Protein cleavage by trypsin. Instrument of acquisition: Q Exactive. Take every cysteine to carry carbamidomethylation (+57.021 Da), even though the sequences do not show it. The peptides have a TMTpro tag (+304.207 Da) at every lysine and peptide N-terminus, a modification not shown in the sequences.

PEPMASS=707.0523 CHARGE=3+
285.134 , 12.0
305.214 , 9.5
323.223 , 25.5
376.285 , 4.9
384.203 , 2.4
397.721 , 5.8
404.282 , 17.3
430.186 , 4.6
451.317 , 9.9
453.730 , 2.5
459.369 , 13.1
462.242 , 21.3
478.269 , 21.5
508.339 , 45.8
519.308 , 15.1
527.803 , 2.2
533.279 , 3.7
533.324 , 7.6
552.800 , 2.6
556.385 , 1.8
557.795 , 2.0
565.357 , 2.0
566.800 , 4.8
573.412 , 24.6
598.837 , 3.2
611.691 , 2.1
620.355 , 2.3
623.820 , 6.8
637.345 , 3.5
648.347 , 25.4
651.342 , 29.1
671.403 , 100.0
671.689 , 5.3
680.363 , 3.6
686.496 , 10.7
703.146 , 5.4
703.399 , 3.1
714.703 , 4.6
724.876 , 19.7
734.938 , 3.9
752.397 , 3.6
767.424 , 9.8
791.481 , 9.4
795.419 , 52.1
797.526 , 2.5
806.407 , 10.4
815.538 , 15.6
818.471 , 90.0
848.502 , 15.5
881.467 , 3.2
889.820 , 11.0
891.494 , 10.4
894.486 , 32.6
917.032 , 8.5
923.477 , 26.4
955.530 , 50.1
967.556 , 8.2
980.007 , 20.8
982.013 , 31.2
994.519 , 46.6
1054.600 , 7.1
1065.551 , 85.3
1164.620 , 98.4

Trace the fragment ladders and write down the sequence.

Converting the precursor at m/z 707.0523 (3+) to neutral mass gives 2118.135 Da.

Starting from water plus a proton (19.018), the y series reads from the C-terminus:
y1 451.317: +432.299 = K(+304.21)
y2 508.339: +57.022 = G
y3 671.403: +163.064 = Y
y4 818.471: +147.068 = F
y5 955.530: +137.059 = H
y6 1054.600: +99.070 = V
Final y -> MH+: 1064.54 = unidentified residues

We read the b series from the N-terminus, starting from a proton (1.007):
b1 404.282: +403.275 = V with the terminal +304.21
b2 533.324: +129.042 = E
b? 923.477: +390.153 = unidentified residues
b? 994.519: +71.042 = A
b? 1065.551: +71.032 = A
b? 1164.620: +99.069 = V

Together the steps give VE[390.153 Da]AAVHFYGK, with each open stretch written as its mass.

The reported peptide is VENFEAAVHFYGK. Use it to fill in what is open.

390.153: NFE, 390.154 by calculation
Total: 2118.140 Da calculated, 2118.135 Da from the precursor.

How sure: 0.99
Ions assigned: 671.403 (y3), 1164.620 (b8), 818.471 (y4), 1065.551 (b7), 955.530 (y5), 994.519 (b6), 508.339 (y2), 651.342 (b9++), 923.477 (b5), 478.269 (y5++), 724.876 (b10++), 404.282 (b1), 285.134 (int HF), 806.407 (b11++), 451.317 (y1), 305.214 (intact tag), 533.324 (b2), 1054.600 (y6), 376.285 (a1), 598.837 (y8++), 384.203 (int VHF), 527.803 (y6++)